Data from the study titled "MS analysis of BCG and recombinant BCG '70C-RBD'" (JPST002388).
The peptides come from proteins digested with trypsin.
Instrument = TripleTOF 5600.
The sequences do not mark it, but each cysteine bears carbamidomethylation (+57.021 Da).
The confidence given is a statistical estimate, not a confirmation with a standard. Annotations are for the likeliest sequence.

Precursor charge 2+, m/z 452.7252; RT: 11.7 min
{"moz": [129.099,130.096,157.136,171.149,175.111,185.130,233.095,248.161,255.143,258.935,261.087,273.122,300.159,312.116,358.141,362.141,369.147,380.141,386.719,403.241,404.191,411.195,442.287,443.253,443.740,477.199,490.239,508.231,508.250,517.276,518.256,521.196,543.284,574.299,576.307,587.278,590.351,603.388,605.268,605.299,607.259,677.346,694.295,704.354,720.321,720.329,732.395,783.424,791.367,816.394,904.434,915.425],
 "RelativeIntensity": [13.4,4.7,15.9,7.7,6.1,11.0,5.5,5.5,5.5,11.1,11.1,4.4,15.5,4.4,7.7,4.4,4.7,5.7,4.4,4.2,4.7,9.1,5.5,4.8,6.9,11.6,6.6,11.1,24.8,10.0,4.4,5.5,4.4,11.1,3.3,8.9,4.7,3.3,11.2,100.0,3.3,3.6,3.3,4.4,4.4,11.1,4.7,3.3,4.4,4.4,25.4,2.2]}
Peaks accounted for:
m/z 248.16: y2
m/z 411.20: y3
m/z 508.25: y4
m/z 605.30: y5
m/z 720.32: y6
m/z 791.37: y7
m/z 185.13: b2
m/z 300.16: b3
m/z 490.24: y4-H2O
m/z 587.28: y5-H2O
m/z 157.14: a2
m/z 358.14: internal PPM(diox)
m/z 362.14: internal PM(diox)T
Top hit: LADPPM(diox)TK - fairly high, 90%
Formula: C38H65N9O14S | Bond coverage: 6 of 7 | Observed mass: 903.436 Da